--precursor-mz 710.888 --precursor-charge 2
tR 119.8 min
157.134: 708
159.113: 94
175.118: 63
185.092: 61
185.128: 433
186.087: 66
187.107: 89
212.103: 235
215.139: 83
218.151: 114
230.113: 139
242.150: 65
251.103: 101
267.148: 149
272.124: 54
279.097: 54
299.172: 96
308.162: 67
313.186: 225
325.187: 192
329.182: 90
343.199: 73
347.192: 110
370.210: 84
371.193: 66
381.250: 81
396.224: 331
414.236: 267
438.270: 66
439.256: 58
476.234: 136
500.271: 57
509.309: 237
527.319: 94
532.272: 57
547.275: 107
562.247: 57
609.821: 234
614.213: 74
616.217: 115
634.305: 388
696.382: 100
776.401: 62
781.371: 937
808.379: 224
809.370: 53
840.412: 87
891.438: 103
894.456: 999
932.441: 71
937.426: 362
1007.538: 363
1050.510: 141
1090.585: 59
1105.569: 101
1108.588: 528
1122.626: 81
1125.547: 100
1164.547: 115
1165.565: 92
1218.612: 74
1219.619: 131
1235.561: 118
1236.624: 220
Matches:
* AIQTLIFSAEEAK (near certain)
Mods: none; Monoisotopic mass: 1419.7609 Da; Share of listed intensity explained: 66%; Backbone bonds with an ion: 10 of 12; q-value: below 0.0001; Protein match: Aldehyde dehydrogenase (aldH1, O66573); Location: 103-115; Species: Aquifex aeolicus
Peaks accounted for:
157.134: 708 a2+
159.113: 94 n/a
175.118: 63 n/a
185.092: 61 n/a
185.128: 433 b2+
186.087: 66 n/a
187.107: 89 n/a
212.103: 235 internal QT-H2O
215.139: 83 internal TL
218.151: 114 y2+
230.113: 139 internal QT
242.150: 65 internal IQ
251.103: 101 n/a
267.148: 149 n/a
272.124: 54 n/a
279.097: 54 n/a
299.172: 96 n/a
308.162: 67 n/a
313.186: 225 b3+
325.187: 192 internal IQT-H2O
329.182: 90 y3-H2O+
343.199: 73 internal IQT
347.192: 110 y3+
370.210: 84 n/a
371.193: 66 n/a
381.250: 81 n/a
396.224: 331 b4-H2O+
414.236: 267 b4+
438.270: 66 n/a
439.256: 58 n/a
476.234: 136 y4+
500.271: 57 n/a
509.309: 237 b5-H2O+
527.319: 94 b5+
532.272: 57 n/a
547.275: 107 y5+
562.247: 57 n/a
609.821: 234 y11-H2O++
614.213: 74 n/a
616.217: 115 n/a
634.305: 388 y6+
696.382: 100 n/a
776.401: 62 n/a
781.371: 937 y7+
808.379: 224 n/a
809.370: 53 n/a
840.412: 87 n/a
891.438: 103 n/a
894.456: 999 y8+
932.441: 71 n/a
937.426: 362 n/a
1007.538: 363 y9+
1050.510: 141 n/a
1090.585: 59 y10-H2O+
1105.569: 101 n/a
1108.588: 528 y10+
1122.626: 81 n/a
1125.547: 100 n/a
1164.547: 115 n/a
1165.565: 92 n/a
1218.612: 74 n/a
1219.619: 131 y11-NH3+
1235.561: 118 n/a
1236.624: 220 n/a

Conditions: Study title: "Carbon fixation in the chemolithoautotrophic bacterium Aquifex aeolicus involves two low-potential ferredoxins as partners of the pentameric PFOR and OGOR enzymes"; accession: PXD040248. The sample was prepared from Aquifex aeolicus. Sample conditions: strain: VF5; material: cells; medium: SME mineral medium with thiosulfate under H2/CO2; time: late exponential phase; extract: total protein extract (5% SDS), S-Trap digestion. The digest was prepared with trypsin. MS instrument: Q Exactive | fragmentation: HCD.